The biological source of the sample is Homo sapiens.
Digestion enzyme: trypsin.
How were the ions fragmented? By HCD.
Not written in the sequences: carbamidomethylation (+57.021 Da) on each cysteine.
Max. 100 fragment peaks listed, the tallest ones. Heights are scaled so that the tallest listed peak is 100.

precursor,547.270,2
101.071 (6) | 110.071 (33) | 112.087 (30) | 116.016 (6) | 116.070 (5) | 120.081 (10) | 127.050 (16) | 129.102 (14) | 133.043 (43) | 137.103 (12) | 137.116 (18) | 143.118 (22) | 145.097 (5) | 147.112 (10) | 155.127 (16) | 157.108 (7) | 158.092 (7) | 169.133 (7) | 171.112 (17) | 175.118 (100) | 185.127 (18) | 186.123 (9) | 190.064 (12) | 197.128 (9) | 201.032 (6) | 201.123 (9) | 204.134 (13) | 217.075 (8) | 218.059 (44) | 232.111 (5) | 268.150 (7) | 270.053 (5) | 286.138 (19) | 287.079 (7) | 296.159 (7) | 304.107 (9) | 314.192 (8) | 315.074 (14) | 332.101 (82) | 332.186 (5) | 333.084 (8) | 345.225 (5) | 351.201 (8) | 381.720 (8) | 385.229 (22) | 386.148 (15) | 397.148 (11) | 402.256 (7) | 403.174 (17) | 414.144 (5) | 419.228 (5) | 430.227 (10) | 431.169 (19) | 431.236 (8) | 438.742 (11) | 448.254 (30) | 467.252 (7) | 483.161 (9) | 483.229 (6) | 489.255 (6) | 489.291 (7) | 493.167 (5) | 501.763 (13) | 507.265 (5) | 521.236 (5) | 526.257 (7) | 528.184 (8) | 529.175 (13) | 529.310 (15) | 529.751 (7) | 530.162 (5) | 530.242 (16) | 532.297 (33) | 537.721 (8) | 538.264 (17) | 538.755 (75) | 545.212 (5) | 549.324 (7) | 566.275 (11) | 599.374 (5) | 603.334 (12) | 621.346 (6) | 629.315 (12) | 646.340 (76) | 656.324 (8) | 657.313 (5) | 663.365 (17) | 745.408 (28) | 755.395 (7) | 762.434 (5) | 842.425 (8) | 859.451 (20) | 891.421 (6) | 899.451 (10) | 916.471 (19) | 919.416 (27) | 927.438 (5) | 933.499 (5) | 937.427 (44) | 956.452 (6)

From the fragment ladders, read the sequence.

The precursor, m/z 547.270 with charge state 2+, has neutral mass 1092.525 Da.

The y ions, taken from the C-terminus, build up from water plus a proton (19.018):
y1 175.118: +156.100 = R
y3 402.256: +227.138 = a gap that may be A + R, or L/I + N, or Q + V (this step gives no order)
y4 549.324: +147.068 = F
y5 663.365: +114.041 = N
y6 762.434: +99.069 = V
y8 933.499: +171.065 = a gap that may be G + N (this step gives no order)
Subtracting the last y ion from MH+: 160.03 = C(+57.02)

b series (read from the N-terminus; start 1.007, a proton):
b2 218.059: +217.052 = a gap that may be C(+57.02) + G (this step gives no order)
b3 332.101: +114.042 = N
b4 431.169: +99.068 = V
b5 545.212: +114.043 = N
b(n) 919.416: +374.204 = an open gap
From the last b ion up to MH+ less water: 156.11 = R

Across the two ladders, b 218.059 to the complement of y 933.499: 57.02 = G

Partial sequence: CGNVNF[227.138]R.

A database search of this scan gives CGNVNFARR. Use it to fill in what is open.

AR accounts for the 227.138 gap (calc. 227.138).
Whole peptide: calculated 1092.525 Da, measured 1092.525.

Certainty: confident
Explained peaks: 112.087: immonium R-NH3 | 120.081: immonium F | 133.043: a1+ | 157.108: y1-H2O+ | 158.092: y1-NH3+ | 175.118: y1+ | 190.064: a2+ | 218.059: b2+ | 304.107: a3+ | 314.192: y2-NH3+ | 315.074: b3-NH3+ | 332.101: b3+ | 332.186: y5++ | 381.720: y6++ | 385.229: y3-NH3+ | 402.256: y3+ | 403.174: a4+ | 414.144: b4-NH3+ | 430.227: y7-NH3++ | 431.169: b4+ | 438.742: y7++ | 467.252: y8++ | 489.255: internal NFAR | 528.184: b5-NH3+ | 532.297: y4-NH3+ | 538.264: precursor-H2O++ | 538.755: precursor-NH3++ | 545.212: b5+ | 549.324: y4+ | 646.340: y5-NH3+ | 663.365: y5+ | 745.408: y6-NH3+ | 762.434: y6+ | 859.451: y7-NH3+ | 891.421: a8+ | 916.471: y8-NH3+ | 919.416: b8+ | 933.499: y8+